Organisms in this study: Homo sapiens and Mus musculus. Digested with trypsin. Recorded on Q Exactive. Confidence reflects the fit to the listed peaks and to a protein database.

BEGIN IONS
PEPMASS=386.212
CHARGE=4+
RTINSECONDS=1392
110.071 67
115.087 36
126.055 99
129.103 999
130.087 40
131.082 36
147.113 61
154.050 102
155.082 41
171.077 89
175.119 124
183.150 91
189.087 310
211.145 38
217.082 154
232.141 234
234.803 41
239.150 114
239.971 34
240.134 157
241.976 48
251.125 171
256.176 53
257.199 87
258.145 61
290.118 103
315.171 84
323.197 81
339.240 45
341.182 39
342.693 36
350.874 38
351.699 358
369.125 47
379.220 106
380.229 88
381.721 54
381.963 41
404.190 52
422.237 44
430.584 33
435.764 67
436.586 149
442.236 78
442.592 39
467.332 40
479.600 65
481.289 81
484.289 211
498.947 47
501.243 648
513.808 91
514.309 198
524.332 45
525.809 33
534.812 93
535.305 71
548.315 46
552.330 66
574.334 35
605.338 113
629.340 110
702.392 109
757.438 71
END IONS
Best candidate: SEEKTPIKKPGDGR
ID confidence: high, 99%
Modifications: none
Matched intensity: 38%
Cleavages seen: 10 of 13
Taxon: Homo sapiens
Order not shown by the fragments: S1-E2, E3-K4, G11-D12
Peak identities: 175.119 (y1), 189.087 (a2), 217.082 (b2), 232.141 (y2), 251.125 (y5 2+), 315.171 (y6 2+), 323.197 (y9 3+), 339.240 (int. PIK), 379.220 (y7 2+), 404.190 (y4), 435.764 (y8 2+), 442.592 (y12 3+), 467.332 (int. PIKK), 484.289 (y9 2+), 501.243 (y5), 525.809 (y10-H2O 2+), 534.812 (y10 2+), 629.340 (y6), 757.438 (y7)